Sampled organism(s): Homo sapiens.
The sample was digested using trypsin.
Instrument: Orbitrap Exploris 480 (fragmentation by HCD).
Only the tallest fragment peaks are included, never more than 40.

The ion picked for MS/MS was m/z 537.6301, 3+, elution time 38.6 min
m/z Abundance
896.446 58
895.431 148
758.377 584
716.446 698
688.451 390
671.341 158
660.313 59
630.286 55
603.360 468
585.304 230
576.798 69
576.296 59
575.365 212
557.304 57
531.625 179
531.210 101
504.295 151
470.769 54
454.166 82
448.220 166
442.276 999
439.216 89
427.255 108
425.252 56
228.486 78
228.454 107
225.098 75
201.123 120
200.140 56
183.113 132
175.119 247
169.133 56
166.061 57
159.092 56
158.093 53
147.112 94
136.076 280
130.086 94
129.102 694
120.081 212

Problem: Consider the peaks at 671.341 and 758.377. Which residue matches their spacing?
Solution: Delta = 87.036; match: serine (S) (residue mass 87.032).

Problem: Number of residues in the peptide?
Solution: The peptide is 14 residues long.

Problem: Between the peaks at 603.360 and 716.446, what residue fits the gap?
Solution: Gap of 113.086 observed, consistent with residue mass 113.084 for leucine or isoleucine (L/I).

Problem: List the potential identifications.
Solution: RIFSVIHSNDPVAR [very strong]

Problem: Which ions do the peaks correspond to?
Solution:
* 175.119 = y1 +R
* 442.276 = y4 +PVA
* 557.304 = y5 +D
* 671.341 = y6 +N
* 758.377 = y7 +S
* 895.431 = y8 +H
* 448.220 = y8 2+
* 504.295 = b4
* 603.360 = b5 +V
* 716.446 = b6 +I
* 427.255 = b7 2+ +H
* 470.769 = b8 2+ +S
* 585.304 = b10 2+ +ND
* 158.093 = y1-NH3
* 425.252 = y4-NH3
* 439.216 = y8-H2O 2+
* 576.296 = b10-H2O 2+
* 576.798 = b10-NH3 2+
* 575.365 = a5
* 688.451 = a6
* 531.625 = precursor-H2O 3+
* 225.098 = int HS
* 454.166 = int HSND
* 120.081 = imm. F

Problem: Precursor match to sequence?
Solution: The calculated m/z equals 537.6302; accordingly, the error equals -0.2 ppm.

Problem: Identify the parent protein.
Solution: Integrator complex subunit 7 (INTS7, Q9NVH2), residues 106 to 119.

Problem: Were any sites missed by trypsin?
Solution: 1, after R1.

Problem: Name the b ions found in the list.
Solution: b4, b5, b6, b7, b8 and b10.